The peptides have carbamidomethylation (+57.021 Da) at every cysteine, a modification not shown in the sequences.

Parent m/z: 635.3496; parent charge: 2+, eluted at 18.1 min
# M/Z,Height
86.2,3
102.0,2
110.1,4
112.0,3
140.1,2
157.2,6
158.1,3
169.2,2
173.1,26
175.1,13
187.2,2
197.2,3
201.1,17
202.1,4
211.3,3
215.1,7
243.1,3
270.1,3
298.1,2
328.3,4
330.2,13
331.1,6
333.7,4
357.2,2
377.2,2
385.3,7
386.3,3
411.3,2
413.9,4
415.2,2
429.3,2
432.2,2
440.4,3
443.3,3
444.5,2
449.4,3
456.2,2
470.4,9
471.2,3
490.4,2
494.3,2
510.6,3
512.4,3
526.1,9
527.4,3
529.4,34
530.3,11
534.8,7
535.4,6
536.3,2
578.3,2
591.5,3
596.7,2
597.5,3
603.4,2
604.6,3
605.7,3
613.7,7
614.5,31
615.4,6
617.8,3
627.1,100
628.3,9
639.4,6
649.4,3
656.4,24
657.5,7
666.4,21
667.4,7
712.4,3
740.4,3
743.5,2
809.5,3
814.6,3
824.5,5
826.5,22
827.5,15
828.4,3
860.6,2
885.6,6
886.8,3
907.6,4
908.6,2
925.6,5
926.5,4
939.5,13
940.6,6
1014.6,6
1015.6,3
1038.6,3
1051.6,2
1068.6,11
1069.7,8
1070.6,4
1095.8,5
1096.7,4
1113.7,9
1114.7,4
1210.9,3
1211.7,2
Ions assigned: 86.2 Imm-L/I, 157.2 y1-H2O, 175.1 y1, 328.3 y3-NH3, 385.3 b3, 443.3 y9^2+, 527.4 b5, 597.5 y6-NH3, 614.5 y6, 615.4 y6 M+1, 639.4 b6-NH3, 656.4 b6, 657.5 b6 M+1, 743.5 y7, 814.6 y8, 824.5 b8, 885.6 y9, 886.8 y9 M+1, 907.6 b9-H2O, 925.6 b9, 1014.6 y10, 1015.6 y10 M+1, 1038.6 b10, 1113.7 y11, 1114.7 y11 M+1
Ranked matches:
#1 RVEAAEPATLGR [0.99]
Chemical formula: C53H92N18O18 | Calculated mass: 1268.6837 Da | Precursor mass error: +0.7 ppm | Explained intensity: 25% | Bonds covered: 10 of 11 | Protein: Apicomplexan specific coiled coil protein (TGME49_269330, A0A125YPX2) | Species: Toxoplasma gondii | Observed mass: 1268.685 Da

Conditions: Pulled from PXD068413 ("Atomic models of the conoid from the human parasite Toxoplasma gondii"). The sample analysed here came from Toxoplasma gondii. Cryo-EM structures of the Toxoplasma gondii conoid complexes were determined and conoid proteins identified. Proteomics of isolated conoid preparations (gel-separated, pooled sections) supported protein identification; a single run is deposited. The protease here was trypsin. The instrument used was Orbitrap Eclipse. Low-resolution MS/MS; allow 0.5 m/z on fragment masses.